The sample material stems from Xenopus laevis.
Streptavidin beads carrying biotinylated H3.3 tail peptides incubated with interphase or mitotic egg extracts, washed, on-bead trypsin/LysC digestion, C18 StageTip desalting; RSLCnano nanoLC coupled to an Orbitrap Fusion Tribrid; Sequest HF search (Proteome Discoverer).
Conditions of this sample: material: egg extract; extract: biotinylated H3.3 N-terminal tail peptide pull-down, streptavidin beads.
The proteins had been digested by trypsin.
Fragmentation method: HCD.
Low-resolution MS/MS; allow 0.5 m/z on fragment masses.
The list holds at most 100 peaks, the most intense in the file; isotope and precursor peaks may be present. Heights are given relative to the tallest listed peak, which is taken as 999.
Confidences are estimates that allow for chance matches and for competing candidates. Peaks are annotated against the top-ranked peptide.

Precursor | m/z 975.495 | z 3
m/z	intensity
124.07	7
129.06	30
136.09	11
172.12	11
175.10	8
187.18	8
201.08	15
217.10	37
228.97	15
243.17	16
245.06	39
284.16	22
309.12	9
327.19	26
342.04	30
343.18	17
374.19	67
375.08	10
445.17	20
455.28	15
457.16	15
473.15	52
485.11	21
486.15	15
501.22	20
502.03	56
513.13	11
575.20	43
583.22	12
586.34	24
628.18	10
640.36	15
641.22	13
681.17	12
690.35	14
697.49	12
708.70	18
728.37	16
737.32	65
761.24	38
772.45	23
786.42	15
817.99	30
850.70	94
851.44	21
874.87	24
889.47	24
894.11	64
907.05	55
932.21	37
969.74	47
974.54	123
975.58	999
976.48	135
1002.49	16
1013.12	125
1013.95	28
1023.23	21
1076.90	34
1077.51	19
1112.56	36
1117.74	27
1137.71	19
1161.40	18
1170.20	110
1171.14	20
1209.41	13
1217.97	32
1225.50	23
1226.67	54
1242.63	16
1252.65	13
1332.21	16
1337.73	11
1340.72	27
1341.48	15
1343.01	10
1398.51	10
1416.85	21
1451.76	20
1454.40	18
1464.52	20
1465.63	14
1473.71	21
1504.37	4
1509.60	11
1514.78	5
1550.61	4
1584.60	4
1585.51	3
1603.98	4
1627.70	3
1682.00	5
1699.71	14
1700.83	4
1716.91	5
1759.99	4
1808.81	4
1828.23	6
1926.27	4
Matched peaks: 575.20 y5, 690.35 y6, 761.24 y7, 889.47 y8, 1002.49 y9, 502.03 y9^2, 708.70 y13^2, 1473.71 y14, 737.32 y14^2, 1699.71 y16, 850.70 y16^2, 907.05 y17^2, 1013.12 y19^2, 1076.90 y20^2, 1170.20 y22^2, 1226.67 y23^2, 1340.72 y25^2, 894.11 y25^3, 245.06 b2, 374.19 b3, 473.15 b4, 586.34 b5, 772.45 b7, 1112.56 b10, 1225.50 b11, 1451.76 b13, 874.87 b25^3, 129.06 y1-H2O, 728.37 y14-H2O^2, 1584.60 y15-H2O, 455.28 b4-H2O, 217.10 a2, 969.74 prec-H2O^3, 375.08 b3+i, 1585.51 y15-H2O+i, 1700.83 y16+i
Best candidate: MIEVLGEKPDLPEGPSDDLKADASNRK
Estimated probability: 0.50
Not ruled out: MIEVLGEKPDLPEGPSDDIKADASNRK [0.50]
The I/L forms fit the peaks equally well.
Measured neutral mass: 2923.463 Da